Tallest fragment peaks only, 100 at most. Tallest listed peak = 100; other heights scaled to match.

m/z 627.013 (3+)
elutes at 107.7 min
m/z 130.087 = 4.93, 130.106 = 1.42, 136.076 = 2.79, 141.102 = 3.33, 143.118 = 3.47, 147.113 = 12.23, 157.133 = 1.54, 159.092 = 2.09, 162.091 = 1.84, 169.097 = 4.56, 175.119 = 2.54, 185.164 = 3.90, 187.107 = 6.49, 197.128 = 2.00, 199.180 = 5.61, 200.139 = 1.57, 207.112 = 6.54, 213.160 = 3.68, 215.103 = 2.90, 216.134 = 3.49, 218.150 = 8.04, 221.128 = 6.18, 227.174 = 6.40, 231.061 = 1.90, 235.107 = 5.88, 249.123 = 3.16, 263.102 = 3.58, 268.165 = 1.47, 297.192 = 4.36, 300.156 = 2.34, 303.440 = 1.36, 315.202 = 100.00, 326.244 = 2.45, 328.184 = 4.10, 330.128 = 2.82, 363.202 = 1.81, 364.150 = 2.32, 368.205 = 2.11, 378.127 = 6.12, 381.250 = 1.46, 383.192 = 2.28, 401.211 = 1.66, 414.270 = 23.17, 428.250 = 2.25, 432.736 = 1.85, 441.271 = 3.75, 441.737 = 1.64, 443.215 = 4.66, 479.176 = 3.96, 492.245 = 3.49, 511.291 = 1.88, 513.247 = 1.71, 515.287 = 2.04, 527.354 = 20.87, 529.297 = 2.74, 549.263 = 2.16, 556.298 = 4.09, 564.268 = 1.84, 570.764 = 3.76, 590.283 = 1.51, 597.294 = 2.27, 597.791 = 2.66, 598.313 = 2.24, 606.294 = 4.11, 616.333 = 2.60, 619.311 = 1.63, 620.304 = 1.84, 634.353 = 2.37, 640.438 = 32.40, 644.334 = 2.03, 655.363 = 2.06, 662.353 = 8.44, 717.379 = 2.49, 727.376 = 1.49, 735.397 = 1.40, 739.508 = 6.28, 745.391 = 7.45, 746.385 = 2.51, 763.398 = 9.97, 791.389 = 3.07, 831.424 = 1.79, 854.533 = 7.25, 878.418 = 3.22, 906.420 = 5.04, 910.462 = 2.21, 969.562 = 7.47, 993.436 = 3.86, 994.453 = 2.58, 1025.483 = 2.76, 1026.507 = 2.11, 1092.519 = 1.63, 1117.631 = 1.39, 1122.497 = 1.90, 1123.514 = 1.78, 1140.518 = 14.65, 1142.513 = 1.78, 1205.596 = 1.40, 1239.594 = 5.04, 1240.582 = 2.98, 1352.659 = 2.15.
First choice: FSKEGLTFDDVLLVPAK - 99%
Calculated monoisotopic mass: 1878.0139 Da
Share of listed intensity explained: 80%
Backbone bonds with an ion: 15 of 16
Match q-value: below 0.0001
Protein: Inosine-5'-monophosphate dehydrogenase (guaB, A0ABM5M3C1)
Residues: 6-22
Observed mass: 1878.017 Da
Residues the ladder does not order: F1-S2
Identified fragments:
147.113  y1
218.150  y2
315.202  y3
414.270  y4
527.354  y5
640.438  y6
739.508  y7
854.533  y8
969.562  y9
235.107  b2
363.202  b3
492.245  b4
549.263  b5
662.353  b6
763.398  b7
910.462  b8
1025.483  b9
513.247  b9++
1140.518  b10
570.764  b10++
1239.594  b11
1352.659  b12
130.087  y1-NH3
200.139  y2-H2O
297.192  y3-H2O
644.334  b6-H2O
745.391  b7-H2O
207.112  a2
634.353  a6
735.397  a7
141.102  int(PA-CO)
169.097  int(PA)
185.164  int(VL-CO)
187.107  int(DV-CO)
197.128  int(VP)
199.180  int(LL-CO)
213.160  int(VL)
215.103  int(DV)
216.134  int(SK)
221.128  int(TF-CO)
227.174  int(LL)
231.061  int(DD)
249.123  int(TF)
263.102  int(FD)
268.165  int(VPA)
300.156  int(EGL)
326.244  int(VLL)
328.184  int(DVL)
330.128  int(DDV)
364.150  int(TFD)
378.127  int(FDD)
381.250  int(LVPA)
428.250  int(KEGL)
441.271  int(DVLL)
443.215  int(DDVL)
479.176  int(TFDD)

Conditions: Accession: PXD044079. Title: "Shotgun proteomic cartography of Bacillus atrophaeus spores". The sample comes from Bacillus atrophaeus ATCC 9372. For digestion, trypsin was used. What were the spectra measured on? Q Exactive HF.